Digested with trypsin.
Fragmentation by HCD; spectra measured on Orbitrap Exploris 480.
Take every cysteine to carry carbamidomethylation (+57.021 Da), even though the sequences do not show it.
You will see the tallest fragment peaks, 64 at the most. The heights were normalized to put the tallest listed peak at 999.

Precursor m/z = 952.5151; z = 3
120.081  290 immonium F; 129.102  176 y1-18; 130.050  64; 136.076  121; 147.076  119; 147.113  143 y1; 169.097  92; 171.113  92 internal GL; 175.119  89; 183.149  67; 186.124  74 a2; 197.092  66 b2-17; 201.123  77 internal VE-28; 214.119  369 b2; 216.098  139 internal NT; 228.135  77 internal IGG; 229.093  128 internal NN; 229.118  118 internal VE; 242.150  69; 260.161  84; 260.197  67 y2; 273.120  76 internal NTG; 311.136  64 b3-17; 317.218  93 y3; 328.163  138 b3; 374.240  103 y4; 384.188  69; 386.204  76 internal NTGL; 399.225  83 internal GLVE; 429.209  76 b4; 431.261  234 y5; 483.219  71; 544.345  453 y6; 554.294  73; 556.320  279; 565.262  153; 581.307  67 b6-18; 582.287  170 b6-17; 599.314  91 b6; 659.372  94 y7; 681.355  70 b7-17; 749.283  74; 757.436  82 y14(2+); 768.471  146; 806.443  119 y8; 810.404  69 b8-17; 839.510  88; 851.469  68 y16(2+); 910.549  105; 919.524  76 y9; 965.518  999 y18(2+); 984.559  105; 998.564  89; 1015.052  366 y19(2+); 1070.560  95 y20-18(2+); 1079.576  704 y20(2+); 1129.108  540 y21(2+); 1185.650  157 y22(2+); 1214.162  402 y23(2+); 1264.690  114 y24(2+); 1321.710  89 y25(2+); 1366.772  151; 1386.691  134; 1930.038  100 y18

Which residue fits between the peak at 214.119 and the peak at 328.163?
The match is asparagine (N): gap 114.044, residue mass 114.043.

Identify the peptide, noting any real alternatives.
VNNTGLVEVPMGMPLRDIIFDIGGGIK
Confidence in the match: very high
Other possibilities: -

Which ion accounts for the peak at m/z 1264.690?
That peak, m/z 1264.690, is y24(2+): the last 24 residues (TGLVEVPMGMPLRDIIFDIGGGIK), charge 2+.

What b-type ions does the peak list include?
b2, b3, b4 and b6.

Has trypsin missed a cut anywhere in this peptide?
1 found, after R16.

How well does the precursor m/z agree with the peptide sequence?
The calculated m/z comes out at 952.5101, for an error of +5.2 ppm.